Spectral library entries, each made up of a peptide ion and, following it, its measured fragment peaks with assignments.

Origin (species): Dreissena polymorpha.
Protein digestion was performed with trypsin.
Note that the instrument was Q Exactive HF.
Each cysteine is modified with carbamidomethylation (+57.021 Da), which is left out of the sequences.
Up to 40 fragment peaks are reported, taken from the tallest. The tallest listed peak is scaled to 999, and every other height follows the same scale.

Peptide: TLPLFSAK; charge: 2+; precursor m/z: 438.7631
{70.066, 251} (P immonium)
{72.081, 14}
{74.061, 36} (a1)
{84.081, 38} (K-NH3 immonium)
{86.091, 11}
{86.097, 153} (L/I immonium)
{101.071, 114}
{120.081, 33} (F immonium)
{129.102, 67} (y1-H2O)
{130.086, 29} (y1-NH3)
{142.122, 14}
{143.117, 49}
{147.113, 65} (y1)
{183.149, 191} (int(LP-CO))
{187.144, 999} (a2)
{200.138, 11} (y2-H2O)
{211.144, 160} (int(LP))
{215.139, 107} (b2)
{218.151, 45} (y2)
{235.107, 10} (int(FS))
{238.119, 12}
{305.182, 118} (y3)
{331.696, 197} (y6^2+)
{351.203, 29}
{358.212, 33} (int(PLF))
{427.233, 36}
{434.241, 27} (y4-H2O)
{445.244, 41} (int(PLFS))
{452.250, 210} (y4)
{488.289, 23}
{498.270, 33}
{516.282, 13} (int(PLFSA))
{565.334, 123} (y5)
{662.386, 254} (y6)
Conf.: firm

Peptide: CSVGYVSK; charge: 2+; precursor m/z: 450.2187
{72.081, 813} (V immonium)
{84.045, 90}
{84.081, 451} (K-NH3 immonium)
{86.097, 240}
{89.072, 226}
{110.071, 221}
{116.017, 126}
{129.066, 176}
{129.102, 572} (y1-H2O)
{130.086, 306} (y1-NH3)
{133.043, 799} (a1)
{136.076, 495} (Y immonium)
{139.050, 115}
{147.113, 460} (y1)
{157.060, 287}
{175.053, 139}
{175.119, 88}
{183.076, 101}
{187.108, 110} (int(SV))
{203.048, 135}
{214.213, 86}
{216.133, 201} (y2-H2O)
{220.075, 566} (a2)
{221.092, 200} (int(GY))
{230.059, 262} (b2-H2O)
{234.145, 999} (y2)
{244.128, 92} (int(SVG))
{248.070, 307} (b2)
{320.160, 323} (int(VGY))
{329.127, 121} (b3-H2O)
{333.213, 289} (y3)
{335.148, 419}
{347.137, 98} (b3)
{379.196, 88}
{389.179, 84}
{407.193, 113} (int(SVGY))
{496.275, 116} (y4)
{553.297, 619} (y5)
{652.365, 339} (y6)
{739.397, 168} (y7)
Conf.: firm

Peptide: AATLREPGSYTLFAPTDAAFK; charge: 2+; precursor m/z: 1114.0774
{168.066, 351}
{186.076, 242}
{199.108, 58} (int(PT))
{204.087, 700}
{213.744, 107}
{213.768, 71}
{288.203, 53}
{294.181, 424} (y2)
{314.134, 300} (int(PTD))
{365.217, 184} (y3)
{385.173, 277} (int(APTD))
{428.217, 51}
{436.256, 326} (y4)
{456.208, 265} (int(PTDAA))
{513.317, 58} (b5)
{527.248, 56}
{551.281, 67} (y5)
{565.286, 146} (b11-H2O^2+)
{603.276, 119} (int(PTDAAF))
{621.828, 60} (b12-H2O^2+)
{630.834, 52} (b12^2+)
{642.354, 230} (b6)
{704.369, 63} (b13^2+)
{749.383, 591} (y7)
{820.422, 300} (y8)
{967.488, 64} (y9)
{1147.577, 125} (b11)
{1260.658, 252} (b12)
{1288.478, 53}
{1379.735, 208} (a13)
{1407.735, 481} (b13)
{1448.508, 63}
{1450.772, 430} (a14)
{1478.767, 999} (b14)
{1549.558, 59}
{1585.802, 131} (y15)
{1791.894, 369} (b17)
{1862.929, 51} (b18)
{1906.000, 56}
{1933.969, 182} (b19)
Conf.: firm